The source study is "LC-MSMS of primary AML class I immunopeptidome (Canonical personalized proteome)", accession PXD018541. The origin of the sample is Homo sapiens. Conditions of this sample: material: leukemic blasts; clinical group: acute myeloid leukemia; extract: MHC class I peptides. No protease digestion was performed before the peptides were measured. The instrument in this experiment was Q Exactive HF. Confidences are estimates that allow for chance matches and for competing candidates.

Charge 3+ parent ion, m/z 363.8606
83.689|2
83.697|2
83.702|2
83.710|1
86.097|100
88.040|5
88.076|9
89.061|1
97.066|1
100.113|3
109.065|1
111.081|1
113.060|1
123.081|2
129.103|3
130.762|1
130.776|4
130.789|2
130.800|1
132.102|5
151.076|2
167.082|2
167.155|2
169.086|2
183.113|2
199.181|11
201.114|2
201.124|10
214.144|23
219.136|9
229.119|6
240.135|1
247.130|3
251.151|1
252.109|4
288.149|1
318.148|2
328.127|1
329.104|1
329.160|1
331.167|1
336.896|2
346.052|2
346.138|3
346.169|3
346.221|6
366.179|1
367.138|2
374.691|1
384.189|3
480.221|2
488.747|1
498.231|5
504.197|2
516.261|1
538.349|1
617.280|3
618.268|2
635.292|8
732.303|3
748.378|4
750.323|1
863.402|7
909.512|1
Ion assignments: 132.102 y1 +L, 247.130 y2 +D, 384.189 y3 +H, 498.231 y4 +N, 635.292 y5 +H, 318.148 y5(2+), 748.378 y6 +L, 374.691 y6(2+), 863.402 y7 +D, 488.747 y8(2+) +I, 229.119 y2-18, 366.179 y3-18, 480.221 y4-18, 617.280 y5-18, 618.268 y5-17, 199.181 a2, 251.151 int LH, 252.109 int HN, 367.138 int NHD, 504.197 int HNHD, 86.097 L/I immonium, 88.040 D immonium
ID: LIDLHNHDL
Posterior probability: 99%
PTMs: none | Monoisotopic mass: 1088.5615 Da | Mass error: -1.4 ppm | Backbone bonds with an ion: 8 of 8 | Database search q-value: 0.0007 | Species: Homo sapiens | Observed mass: 1088.560 Da | Order not fixed by the main ion series: none